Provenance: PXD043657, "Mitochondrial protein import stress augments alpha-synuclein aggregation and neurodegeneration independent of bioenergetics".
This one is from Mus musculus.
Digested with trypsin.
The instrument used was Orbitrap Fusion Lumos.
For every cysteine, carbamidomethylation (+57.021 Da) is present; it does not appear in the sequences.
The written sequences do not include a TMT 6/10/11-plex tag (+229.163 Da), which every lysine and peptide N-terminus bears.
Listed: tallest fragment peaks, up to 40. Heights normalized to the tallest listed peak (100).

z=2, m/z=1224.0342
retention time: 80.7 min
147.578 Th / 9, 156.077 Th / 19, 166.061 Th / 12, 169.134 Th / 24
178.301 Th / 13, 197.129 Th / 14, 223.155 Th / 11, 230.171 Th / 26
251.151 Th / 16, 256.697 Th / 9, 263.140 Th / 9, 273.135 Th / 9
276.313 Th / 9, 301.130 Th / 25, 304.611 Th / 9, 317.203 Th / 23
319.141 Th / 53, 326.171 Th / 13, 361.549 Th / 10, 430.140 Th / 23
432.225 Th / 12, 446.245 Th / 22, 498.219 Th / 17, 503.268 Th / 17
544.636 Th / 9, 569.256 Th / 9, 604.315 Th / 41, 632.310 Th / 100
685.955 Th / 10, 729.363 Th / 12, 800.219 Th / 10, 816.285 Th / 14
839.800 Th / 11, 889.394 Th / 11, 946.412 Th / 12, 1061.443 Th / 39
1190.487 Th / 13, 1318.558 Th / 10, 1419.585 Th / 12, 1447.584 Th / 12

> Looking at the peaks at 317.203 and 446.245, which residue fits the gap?
A difference of 129.042 is observed; it matches glutamate (E), residue mass 129.043.

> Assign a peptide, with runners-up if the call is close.
SEGEPCGDEGAEAPVEGDIHY
Match probability: 0.99

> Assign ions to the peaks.
y2 +HY (319.141), y3 +I (432.225), b1 +S (317.203), b2 +E (446.245), b3 +G (503.268), b4 +E (632.310), b5 +P (729.363), b6 +C (889.394), b7 +G (946.412), b8 +D (1061.443), b9 +E (1190.487), b12 +GAE (1447.584), y2-H2O (301.130), a4 (604.315), a12 (1419.585), int PV-CO (169.134), int PV (197.129), int IH-CO (223.155), int IH (251.151), int PVE (326.171), int PCGD (430.140), int PVEGD (498.219), tag ion (230.171)

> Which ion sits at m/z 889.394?
Identity of m/z 889.394: b6 - the first 6 residues (SEGEPC), charge 1+.

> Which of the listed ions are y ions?
y2 and y3.